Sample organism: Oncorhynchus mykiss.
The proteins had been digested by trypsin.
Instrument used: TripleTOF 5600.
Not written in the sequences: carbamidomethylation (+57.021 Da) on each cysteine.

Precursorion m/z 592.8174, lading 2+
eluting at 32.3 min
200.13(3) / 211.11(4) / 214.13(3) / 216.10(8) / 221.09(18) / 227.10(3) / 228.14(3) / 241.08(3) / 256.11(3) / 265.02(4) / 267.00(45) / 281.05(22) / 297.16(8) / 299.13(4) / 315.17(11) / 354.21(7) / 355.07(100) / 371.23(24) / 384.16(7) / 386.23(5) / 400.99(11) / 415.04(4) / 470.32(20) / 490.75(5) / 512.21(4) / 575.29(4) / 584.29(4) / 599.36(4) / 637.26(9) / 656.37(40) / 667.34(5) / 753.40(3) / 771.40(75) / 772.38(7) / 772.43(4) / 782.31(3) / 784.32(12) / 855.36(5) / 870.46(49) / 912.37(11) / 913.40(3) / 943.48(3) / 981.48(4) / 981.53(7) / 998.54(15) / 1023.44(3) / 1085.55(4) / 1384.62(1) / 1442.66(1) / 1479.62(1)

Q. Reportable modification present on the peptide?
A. No, there is none to report.

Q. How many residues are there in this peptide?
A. 11 amino acid residues.

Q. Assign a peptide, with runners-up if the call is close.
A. VSQVDGEVPVR, 0.99

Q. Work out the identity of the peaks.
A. SQ internal = 216.10; QV internal = 228.14; b3-H2O = 297.16; b3 = 315.17; y3-NH3 = 354.21; y3 = 371.23; y4 = 470.32; y9-H2O 2+ = 490.75; y5 = 599.36; y6 = 656.37; y7-H2O = 753.40; y7 = 771.40; y8 = 870.46; y9 = 998.54; y10 = 1085.55

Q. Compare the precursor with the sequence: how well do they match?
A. The error is +0.5 ppm, given a calculated m/z of 592.8171.